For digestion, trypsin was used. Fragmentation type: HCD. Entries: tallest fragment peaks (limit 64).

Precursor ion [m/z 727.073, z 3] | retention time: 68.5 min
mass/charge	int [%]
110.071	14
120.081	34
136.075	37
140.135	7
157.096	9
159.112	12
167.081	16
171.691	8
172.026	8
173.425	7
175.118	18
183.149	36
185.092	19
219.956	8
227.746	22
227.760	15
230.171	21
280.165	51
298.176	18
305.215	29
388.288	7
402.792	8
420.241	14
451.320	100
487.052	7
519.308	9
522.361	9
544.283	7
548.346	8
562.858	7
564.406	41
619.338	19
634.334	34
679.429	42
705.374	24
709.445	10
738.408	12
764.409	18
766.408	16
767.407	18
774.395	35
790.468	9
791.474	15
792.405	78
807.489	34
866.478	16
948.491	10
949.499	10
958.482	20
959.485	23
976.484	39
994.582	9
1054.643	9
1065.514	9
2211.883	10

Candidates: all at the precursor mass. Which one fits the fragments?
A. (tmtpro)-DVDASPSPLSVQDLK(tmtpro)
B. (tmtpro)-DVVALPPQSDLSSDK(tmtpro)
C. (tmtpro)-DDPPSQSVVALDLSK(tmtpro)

Selected: A, (tmtpro)-DVDASPSPLSVQDLK(tmtpro).

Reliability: very strong, 99%
Interpreted peaks:
| m/z | ion |
|---|---|
| 157.096 | int. SP-CO |
| 167.081 | int. SP-H2O |
| 185.092 | int. SP |
| 280.165 | int. SPL-H2O |
| 298.176 | int. SPL |
| 305.215 | tag ion |
| 420.241 | b1 |
| 451.320 | y1 |
| 519.308 | b2 |
| 564.406 | y2 |
| 634.334 | b3 |
| 679.429 | y3 |
| 705.374 | b4 |
| 764.409 | a5 |
| 774.395 | b5-H2O |
| 790.468 | y4-NH3 |
| 792.405 | b5 |
| 807.489 | y4 |
| 948.491 | a7 |
| 949.499 | a7 isotope |
| 958.482 | b7-H2O |
| 959.485 | b7-H2O isotope |
| 976.484 | b7 |